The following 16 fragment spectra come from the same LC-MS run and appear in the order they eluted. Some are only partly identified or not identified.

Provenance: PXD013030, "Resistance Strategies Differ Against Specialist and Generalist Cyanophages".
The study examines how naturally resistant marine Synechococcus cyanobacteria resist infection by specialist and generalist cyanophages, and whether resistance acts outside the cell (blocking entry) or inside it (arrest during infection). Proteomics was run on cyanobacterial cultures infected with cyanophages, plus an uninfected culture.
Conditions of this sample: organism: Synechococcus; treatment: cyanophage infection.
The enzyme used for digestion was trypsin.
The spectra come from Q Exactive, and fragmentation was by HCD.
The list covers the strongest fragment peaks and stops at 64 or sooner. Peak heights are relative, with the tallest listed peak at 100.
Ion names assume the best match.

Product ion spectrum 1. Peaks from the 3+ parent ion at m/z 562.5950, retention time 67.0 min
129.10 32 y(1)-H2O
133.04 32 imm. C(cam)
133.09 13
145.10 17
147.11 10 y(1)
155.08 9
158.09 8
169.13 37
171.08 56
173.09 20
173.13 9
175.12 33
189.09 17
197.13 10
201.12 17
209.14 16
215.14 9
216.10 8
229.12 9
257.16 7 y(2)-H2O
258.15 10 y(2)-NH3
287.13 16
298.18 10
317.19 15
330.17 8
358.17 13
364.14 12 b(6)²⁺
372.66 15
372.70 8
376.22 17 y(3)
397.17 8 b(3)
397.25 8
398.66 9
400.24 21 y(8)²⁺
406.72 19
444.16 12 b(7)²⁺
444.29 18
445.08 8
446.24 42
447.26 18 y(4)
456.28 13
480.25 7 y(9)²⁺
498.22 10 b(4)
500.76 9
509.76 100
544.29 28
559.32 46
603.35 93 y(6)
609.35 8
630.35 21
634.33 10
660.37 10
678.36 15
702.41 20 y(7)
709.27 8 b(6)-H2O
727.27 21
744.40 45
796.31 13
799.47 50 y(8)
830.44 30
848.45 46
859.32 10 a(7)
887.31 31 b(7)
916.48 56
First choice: VC[Carbamidomethyl]HTNN[Deamidated]C[Carbamidomethyl]PVGVATQK - 60%; or VC[Carbamidomethyl]HTN[Deamidated]NC[Carbamidomethyl]PVGVATQK - 35%
The doubt is over which residue is modified.
Neutral mass: 1684.763 Da

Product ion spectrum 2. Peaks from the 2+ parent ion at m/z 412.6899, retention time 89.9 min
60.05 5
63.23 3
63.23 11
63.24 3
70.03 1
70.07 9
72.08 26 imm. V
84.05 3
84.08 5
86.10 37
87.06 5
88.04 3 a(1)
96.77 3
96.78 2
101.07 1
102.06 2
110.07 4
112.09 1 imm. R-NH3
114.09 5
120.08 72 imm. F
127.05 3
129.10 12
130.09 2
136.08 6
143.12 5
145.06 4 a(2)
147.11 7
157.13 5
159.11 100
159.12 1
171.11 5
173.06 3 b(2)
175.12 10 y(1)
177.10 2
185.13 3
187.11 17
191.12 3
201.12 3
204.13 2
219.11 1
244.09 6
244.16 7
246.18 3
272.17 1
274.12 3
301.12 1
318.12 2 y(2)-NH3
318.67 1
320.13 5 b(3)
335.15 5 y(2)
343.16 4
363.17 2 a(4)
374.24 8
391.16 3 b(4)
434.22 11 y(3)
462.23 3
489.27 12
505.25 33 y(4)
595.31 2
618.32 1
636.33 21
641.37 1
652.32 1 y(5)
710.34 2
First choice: DGFAVC[Carbamidomethyl]R - 95%
Modified residues: carbamidomethylation on C6
Intensity explained: 34%
Neutral mass: 823.365 Da
Termini: one end was not made by the enzyme

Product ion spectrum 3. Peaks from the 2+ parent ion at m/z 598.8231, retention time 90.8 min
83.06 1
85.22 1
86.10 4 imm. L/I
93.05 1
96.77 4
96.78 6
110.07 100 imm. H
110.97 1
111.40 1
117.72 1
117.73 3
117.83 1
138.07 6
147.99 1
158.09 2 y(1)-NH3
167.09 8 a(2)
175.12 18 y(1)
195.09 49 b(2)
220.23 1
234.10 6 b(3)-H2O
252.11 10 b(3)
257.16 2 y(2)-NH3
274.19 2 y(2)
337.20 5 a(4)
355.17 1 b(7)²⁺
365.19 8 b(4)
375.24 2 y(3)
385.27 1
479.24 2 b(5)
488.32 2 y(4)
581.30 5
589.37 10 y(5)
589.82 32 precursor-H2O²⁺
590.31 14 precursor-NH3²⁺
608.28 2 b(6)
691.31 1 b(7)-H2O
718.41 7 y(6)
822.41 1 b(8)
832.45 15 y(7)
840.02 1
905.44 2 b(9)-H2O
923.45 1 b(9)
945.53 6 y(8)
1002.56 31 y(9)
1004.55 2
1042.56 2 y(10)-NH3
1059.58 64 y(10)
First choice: HGGLNQ[Deamidated]TITVR - 99%
Modified residues: deamidation on Q6
Intensity explained: 91%
Neutral mass: 1195.632 Da

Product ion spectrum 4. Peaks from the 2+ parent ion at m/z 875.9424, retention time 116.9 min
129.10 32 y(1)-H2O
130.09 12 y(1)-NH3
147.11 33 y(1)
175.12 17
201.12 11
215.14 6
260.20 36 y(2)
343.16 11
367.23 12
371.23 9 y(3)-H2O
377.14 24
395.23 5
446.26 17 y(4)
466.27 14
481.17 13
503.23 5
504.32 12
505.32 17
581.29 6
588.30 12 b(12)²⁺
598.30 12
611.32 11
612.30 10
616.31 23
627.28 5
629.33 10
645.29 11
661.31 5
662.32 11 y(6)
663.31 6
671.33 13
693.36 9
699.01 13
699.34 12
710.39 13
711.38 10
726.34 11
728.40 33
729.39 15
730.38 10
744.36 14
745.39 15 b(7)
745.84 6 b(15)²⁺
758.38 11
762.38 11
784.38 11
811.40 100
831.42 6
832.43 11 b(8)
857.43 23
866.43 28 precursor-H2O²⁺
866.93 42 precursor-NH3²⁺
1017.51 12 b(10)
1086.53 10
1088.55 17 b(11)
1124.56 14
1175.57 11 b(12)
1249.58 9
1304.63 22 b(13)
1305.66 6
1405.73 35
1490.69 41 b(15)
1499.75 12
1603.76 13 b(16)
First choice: RVSLASMSGQASEGELK at M+1 - 99%
Modified residues: none
Intensity explained: 37%
Neutral mass: 1749.870 Da (M+1 peak)

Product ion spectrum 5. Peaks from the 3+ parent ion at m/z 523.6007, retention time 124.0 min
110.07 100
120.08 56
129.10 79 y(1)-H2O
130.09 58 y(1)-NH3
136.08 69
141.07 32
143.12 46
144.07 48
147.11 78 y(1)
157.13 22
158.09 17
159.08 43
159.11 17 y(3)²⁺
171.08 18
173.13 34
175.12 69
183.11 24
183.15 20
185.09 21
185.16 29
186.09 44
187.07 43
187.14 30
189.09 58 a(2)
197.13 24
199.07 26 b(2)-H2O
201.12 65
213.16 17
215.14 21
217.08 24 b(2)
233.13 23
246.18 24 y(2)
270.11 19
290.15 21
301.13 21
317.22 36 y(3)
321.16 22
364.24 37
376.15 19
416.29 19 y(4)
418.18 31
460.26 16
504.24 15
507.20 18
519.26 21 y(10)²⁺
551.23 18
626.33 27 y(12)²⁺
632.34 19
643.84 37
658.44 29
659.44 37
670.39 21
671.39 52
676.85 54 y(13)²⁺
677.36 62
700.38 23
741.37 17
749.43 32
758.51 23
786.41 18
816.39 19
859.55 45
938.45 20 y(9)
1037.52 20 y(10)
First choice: DTTTIVAEGNEVAVK with a sodium ion in place of a proton (+21.982 Da); the site is not settled - 90%
Neutral mass: 1567.780 Da

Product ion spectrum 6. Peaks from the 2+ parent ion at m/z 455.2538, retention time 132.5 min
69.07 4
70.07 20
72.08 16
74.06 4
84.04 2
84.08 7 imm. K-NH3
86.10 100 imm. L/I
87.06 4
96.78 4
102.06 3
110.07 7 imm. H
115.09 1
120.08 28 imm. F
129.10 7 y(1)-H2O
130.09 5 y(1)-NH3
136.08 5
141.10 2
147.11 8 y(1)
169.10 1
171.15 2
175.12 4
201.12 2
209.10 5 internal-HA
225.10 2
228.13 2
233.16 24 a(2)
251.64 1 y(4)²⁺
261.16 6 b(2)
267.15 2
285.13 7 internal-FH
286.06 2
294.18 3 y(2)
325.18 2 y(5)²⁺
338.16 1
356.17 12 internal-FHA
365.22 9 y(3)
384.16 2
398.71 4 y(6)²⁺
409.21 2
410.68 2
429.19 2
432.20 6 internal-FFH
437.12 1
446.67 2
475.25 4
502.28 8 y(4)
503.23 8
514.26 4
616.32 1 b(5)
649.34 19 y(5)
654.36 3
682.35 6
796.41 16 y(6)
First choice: IFFHAFK - 99%
Modified residues: none
Intensity explained: 71%
Neutral mass: 908.493 Da
Termini: one end was not made by the enzyme

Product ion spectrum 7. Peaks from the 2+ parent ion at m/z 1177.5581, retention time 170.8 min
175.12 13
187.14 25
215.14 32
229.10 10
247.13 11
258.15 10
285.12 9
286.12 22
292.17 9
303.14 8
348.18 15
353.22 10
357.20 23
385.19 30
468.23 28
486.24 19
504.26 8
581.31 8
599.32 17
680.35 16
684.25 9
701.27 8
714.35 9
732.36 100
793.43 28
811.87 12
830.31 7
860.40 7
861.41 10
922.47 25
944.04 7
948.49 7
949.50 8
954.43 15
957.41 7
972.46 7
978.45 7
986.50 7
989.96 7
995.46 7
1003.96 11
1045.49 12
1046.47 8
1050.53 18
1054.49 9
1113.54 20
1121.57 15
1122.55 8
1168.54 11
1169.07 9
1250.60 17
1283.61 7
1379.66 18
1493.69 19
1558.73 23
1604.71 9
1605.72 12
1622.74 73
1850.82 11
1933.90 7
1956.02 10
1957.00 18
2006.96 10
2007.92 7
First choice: none found
Neutral mass: 2353.102 Da

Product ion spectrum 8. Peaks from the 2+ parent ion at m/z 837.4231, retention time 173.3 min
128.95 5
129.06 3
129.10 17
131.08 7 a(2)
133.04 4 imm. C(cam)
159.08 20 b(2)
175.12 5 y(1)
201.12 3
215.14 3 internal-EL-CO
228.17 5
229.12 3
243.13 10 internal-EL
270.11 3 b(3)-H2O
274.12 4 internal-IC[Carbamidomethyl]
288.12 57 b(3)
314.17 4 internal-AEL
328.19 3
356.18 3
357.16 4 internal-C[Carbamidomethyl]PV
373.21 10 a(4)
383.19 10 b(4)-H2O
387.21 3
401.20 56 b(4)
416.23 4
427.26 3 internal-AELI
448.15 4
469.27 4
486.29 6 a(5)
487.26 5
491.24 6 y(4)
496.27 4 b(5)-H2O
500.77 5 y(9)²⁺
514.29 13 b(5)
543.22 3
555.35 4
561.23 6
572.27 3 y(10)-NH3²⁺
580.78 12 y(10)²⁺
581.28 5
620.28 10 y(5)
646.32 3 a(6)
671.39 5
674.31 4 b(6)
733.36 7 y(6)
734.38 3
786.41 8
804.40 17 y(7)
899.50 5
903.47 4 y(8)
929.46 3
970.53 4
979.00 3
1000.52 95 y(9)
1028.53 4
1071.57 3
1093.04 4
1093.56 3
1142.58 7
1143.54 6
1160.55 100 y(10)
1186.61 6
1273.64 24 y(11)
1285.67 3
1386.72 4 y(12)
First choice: SAELIC[Carbamidomethyl]PVAIEQGMR - 99%
Modified residues: carbamidomethylation on C6
Intensity explained: 78%
Neutral mass: 1672.832 Da
Termini: one end was not made by the enzyme

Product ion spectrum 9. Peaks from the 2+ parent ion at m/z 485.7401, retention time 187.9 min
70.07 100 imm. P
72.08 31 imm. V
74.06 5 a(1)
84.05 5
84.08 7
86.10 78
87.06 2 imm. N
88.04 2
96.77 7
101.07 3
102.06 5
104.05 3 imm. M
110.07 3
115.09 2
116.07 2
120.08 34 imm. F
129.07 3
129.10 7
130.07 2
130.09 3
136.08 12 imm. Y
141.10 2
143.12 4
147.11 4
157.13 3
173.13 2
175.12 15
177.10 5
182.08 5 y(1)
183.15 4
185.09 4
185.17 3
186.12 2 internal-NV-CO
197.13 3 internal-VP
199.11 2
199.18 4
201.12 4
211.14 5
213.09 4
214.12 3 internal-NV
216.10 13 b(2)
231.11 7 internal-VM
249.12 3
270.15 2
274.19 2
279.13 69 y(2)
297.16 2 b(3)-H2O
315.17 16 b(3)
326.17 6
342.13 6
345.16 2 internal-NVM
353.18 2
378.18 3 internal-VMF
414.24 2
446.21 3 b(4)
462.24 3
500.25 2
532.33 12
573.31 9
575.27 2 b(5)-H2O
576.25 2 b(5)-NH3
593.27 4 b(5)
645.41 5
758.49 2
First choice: TNVMFVPY - 99%
Modified residues: none
Intensity explained: 56%
Neutral mass: 969.466 Da
Termini: one end was not made by the enzyme

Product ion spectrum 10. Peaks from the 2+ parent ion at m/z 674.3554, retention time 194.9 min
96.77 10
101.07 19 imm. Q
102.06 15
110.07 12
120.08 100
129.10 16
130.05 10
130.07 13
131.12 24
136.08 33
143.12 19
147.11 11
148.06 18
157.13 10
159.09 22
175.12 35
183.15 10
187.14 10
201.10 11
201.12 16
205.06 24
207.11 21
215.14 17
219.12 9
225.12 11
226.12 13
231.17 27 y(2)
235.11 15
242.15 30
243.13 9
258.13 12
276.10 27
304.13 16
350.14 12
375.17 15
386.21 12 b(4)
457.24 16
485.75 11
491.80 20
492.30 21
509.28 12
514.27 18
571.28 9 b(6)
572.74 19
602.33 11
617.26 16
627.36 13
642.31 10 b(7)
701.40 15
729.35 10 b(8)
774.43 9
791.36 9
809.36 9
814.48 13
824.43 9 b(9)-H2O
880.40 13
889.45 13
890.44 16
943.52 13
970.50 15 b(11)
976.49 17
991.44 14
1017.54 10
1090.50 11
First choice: SGLQNAASIAGM[Oxidation]VL - 85%
Modified residues: oxidation on M12
Intensity explained: 10%
Neutral mass: 1346.696 Da
Termini: one end was not made by the enzyme

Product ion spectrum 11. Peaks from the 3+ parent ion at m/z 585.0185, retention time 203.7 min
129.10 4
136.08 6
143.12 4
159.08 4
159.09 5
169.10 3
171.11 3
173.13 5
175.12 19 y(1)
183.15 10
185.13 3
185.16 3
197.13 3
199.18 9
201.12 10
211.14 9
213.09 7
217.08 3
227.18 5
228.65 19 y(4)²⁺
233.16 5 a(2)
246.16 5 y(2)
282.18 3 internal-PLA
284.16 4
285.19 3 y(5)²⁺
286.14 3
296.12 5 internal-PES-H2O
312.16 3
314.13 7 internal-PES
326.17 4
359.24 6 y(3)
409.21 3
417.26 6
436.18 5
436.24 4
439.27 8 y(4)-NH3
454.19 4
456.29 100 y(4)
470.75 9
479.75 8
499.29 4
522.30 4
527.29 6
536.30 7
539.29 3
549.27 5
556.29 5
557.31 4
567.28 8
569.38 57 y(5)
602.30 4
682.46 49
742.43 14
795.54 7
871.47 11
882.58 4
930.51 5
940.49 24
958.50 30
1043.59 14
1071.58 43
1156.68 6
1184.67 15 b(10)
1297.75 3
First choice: IFLLPESQLE[Methyl]LPLAR - 15%; or IFLLPE[Methyl]SQLELPLAR - 15%
The doubt is over which residue is modified.
Neutral mass: 1752.034 Da

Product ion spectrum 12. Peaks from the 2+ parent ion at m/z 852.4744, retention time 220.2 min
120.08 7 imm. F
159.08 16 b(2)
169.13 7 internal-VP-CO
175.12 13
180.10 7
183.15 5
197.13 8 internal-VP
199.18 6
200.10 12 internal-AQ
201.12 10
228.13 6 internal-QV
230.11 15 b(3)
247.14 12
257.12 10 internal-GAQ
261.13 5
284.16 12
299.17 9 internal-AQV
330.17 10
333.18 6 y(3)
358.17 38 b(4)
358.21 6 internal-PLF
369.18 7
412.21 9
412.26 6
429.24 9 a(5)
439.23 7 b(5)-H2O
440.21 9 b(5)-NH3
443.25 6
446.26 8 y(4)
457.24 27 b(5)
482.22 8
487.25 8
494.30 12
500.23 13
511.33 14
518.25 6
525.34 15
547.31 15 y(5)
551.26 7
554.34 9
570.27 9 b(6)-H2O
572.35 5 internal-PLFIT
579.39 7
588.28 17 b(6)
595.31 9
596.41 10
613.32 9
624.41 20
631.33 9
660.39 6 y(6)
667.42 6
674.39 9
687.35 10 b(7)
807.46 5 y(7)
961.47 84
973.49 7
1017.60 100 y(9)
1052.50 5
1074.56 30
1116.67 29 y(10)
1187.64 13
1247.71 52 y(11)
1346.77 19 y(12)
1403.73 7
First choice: TGAQVMVPLFITIGEK - 99%
Modified residues: none
Intensity explained: 52%
Neutral mass: 1702.934 Da
Termini: one end was not made by the enzyme

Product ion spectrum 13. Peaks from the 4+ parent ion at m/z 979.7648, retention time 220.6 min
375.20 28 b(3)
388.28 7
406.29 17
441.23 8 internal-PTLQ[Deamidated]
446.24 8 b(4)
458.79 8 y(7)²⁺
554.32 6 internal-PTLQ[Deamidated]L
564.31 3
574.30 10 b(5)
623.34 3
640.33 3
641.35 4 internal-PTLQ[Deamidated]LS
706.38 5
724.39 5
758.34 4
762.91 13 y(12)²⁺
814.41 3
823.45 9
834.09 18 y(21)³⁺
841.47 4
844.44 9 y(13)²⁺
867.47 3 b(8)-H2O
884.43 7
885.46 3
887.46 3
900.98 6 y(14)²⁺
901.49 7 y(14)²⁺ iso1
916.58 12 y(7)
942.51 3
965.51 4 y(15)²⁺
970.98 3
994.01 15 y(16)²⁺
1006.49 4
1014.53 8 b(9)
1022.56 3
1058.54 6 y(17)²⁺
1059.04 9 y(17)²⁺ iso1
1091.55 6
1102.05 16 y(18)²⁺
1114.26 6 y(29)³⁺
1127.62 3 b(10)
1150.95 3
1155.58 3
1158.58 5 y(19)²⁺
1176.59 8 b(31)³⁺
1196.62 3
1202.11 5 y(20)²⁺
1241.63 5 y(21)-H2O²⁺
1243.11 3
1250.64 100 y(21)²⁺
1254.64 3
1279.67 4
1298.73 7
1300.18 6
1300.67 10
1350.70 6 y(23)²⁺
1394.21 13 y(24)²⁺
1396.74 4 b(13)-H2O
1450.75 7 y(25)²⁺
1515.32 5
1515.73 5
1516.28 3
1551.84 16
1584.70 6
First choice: NFIAQPTLQ[Deamidated]LSTVPSLSEGELYPC[Carbamidomethyl]HVDLRPYVLR at M+2 - 80%; or NFIAQPTLQLSTVPSLSEGELYPC[Carbamidomethyl]HVDLRPYVLR at M+3 - 5%
Either deamidation, or the instrument picked a heavier isotope.
Neutral mass: 3915.030 Da (M+2 peak)

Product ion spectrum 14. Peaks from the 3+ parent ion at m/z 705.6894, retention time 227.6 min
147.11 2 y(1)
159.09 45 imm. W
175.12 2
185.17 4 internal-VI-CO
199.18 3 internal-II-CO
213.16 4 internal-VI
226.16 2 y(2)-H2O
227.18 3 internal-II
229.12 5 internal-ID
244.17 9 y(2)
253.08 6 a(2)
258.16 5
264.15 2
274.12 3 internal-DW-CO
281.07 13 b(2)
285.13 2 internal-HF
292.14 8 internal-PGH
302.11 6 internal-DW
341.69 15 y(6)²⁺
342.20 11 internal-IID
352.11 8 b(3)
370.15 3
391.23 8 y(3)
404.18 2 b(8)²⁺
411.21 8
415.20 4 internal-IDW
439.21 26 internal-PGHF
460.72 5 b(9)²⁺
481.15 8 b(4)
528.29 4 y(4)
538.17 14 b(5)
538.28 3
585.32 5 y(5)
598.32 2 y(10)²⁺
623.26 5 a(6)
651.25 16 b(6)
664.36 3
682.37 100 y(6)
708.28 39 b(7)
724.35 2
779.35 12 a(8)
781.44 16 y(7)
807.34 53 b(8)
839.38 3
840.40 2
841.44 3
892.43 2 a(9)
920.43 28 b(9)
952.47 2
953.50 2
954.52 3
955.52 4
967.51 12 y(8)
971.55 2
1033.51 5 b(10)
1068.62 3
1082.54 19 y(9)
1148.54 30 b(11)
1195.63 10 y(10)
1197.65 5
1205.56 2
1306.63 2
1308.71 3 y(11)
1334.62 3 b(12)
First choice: C[Pyro-carbamidomethyl]HAEGIGVIIDWVPGHFPK - 50%; or C[Pyro-carbamidomethyl]HAEGIGVILDWVPGHFPK - 25%
The I/L forms fit the peaks equally well.
Neutral mass: 2114.046 Da

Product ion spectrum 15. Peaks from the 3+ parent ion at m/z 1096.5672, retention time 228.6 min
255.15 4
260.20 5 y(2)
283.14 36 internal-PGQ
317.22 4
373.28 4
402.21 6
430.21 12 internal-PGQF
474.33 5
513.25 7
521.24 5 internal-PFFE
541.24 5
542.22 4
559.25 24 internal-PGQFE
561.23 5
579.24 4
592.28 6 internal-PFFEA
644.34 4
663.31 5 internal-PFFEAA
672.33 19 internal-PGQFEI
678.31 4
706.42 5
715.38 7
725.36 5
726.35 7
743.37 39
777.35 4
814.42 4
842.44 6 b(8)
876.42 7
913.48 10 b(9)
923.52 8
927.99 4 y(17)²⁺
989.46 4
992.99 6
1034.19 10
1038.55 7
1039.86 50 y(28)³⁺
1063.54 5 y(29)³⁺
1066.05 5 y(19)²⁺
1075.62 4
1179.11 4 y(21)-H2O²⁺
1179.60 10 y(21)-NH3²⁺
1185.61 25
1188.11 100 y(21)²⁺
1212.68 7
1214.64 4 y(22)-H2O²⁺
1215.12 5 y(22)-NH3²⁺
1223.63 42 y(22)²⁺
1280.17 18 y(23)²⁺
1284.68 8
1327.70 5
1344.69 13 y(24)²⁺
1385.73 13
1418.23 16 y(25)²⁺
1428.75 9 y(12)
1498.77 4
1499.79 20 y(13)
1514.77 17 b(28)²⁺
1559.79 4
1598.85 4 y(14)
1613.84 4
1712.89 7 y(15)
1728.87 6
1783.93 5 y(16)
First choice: VAPGQFEIAPFFEAANVASDHQQLLM[Oxidation]TVLK - 45%; or VAPGQFEIAPFFEAANVASDHQQLIM[Oxidation]TVLK - 45%
The I/L forms fit the peaks equally well.
Neutral mass: 3286.680 Da

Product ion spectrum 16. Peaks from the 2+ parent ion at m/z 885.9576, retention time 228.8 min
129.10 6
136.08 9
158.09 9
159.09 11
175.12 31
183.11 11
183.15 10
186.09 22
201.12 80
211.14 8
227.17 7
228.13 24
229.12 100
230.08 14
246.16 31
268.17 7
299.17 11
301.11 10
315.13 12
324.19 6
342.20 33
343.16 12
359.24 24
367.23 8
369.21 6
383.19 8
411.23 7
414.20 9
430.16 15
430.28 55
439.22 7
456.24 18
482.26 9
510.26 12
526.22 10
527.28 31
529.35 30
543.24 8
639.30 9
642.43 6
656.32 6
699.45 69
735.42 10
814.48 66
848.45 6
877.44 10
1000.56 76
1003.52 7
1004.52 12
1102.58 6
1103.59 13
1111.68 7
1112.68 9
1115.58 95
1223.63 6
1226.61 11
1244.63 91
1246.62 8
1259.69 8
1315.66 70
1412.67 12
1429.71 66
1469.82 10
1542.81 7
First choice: none found
Neutral mass: 1769.901 Da